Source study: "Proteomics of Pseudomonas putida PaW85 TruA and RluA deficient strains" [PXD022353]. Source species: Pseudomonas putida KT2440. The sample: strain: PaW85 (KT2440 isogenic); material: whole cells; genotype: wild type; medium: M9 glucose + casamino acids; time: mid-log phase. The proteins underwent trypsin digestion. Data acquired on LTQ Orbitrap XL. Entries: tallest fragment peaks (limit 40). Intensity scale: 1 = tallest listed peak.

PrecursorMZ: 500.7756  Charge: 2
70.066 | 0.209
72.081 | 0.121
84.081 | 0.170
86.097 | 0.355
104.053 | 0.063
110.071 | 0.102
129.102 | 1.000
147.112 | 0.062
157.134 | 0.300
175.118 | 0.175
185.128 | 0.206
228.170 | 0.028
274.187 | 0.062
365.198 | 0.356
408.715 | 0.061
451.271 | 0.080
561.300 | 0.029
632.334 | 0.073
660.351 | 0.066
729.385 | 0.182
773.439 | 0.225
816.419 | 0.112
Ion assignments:
ion	m/z
P immonium	70.066
V immonium	72.081
L/I immonium	86.097
a2	157.134
y1	175.118
b2	185.128
y7++	365.198
y8++	408.715
y5	561.300
y6	632.334
y7	729.385
y8	816.419
Match: ALSPADTVAR - 0.99
Modified residues: none; Mass error: +1.7 ppm; Cleavages seen: 5 of 9; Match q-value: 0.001; Protein match: Chemotaxis protein CheA (PP_1492, Q88MS6); Residues: 406-415; Observed mass: 999.537 Da; Order not fixed by the main ion series: A1-L2, D6-A9